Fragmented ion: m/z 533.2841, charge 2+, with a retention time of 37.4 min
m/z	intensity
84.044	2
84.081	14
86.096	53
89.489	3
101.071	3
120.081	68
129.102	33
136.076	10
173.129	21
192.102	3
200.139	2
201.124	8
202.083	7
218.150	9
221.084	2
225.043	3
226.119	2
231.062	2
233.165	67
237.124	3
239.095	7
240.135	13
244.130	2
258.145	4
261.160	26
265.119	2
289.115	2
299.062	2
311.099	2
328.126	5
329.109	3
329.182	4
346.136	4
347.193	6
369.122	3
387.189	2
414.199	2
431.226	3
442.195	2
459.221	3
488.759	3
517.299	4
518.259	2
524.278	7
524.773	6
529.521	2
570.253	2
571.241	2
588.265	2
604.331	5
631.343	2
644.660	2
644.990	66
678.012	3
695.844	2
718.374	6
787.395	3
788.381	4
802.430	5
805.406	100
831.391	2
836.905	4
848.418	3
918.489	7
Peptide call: FISNSGIEKA
How sure: 0.99
Not ruled out: none found
Mods: none
Mass error: +3.2 ppm
Cleavages seen: 8 of 9
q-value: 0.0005
Precursor neutral mass: 1064.554 Da
Order not fixed by the main ion series: G6-I7
Peak assignments:
- 84.044: Imm-E-H2O
- 84.081: Imm-K-NH3
- 86.096: Imm-L/I
- 120.081: Imm-F
- 200.139: y2-H2O
- 201.124: y2-NH3
- 202.083: int SN
- 218.150: y2
- 233.165: a2
- 240.135: int EK-H2O
- 258.145: int EK
- 261.160: b2
- 289.115: int SNS
- 329.182: y3-H2O
- 346.136: int SNSG
- 347.193: y3
- 387.189: int SGIE
- 488.759: b9++
- 517.299: y5
- 524.278: prec-H2O++
- 524.773: prec-NH3++
- 604.331: y6
- 718.374: y7
- 787.395: y8-H2O
- 788.381: y8-NH3
- 805.406: y8
- 831.391: b8-NH3
- 848.418: b8
- 918.489: y9

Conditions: Source species: Homo sapiens. Experimental condition: run type: fraction series; strain: SK-N-MC expressing HLA-A*02:01; material: cells; health: Ewing sarcoma; treatment: interferon gamma; dose: 100 IU/mL; time: 24 h; extract: HLA class I peptides (bb7.2 immunoprecipitation); fraction: 2. These are peptides measured without any protease digest. Acquired on Orbitrap Fusion with HCD.